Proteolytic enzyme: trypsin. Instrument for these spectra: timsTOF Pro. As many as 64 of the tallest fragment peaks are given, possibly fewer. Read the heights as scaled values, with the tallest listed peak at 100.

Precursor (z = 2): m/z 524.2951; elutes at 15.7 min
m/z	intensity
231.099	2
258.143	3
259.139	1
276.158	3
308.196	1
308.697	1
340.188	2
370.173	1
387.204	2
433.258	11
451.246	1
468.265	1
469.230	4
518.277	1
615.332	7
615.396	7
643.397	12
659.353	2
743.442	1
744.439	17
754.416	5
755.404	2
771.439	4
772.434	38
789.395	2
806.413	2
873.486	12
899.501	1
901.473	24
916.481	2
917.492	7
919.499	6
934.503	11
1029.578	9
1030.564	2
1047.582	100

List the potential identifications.
LYRPIEEK
Estimated probability: 99%

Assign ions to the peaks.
{"y2-H2O": 258.143, "b2-H2O": 259.139, "y2": 276.158, "int PIE": 340.188, "b3": 433.258, "b7++": 451.246, "int PIEE": 469.230, "y4": 518.277, "y5": 615.332, "a5": 615.396, "b5": 643.397, "a6": 744.439, "b6-H2O": 754.416, "b6-NH3": 755.404, "y6": 771.439, "b6": 772.434, "a7": 873.486, "b7": 901.473, "y7-H2O": 916.481, "y7": 934.503, "p": 1047.582}

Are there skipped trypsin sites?
Missed cleavages: none.

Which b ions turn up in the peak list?
b3, b5, b6 and b7.

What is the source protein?
Selenocysteine lyase (BKM63_18355, A0A1J7C563), residues 48 to 55; number of other genes with the same peptide: 1.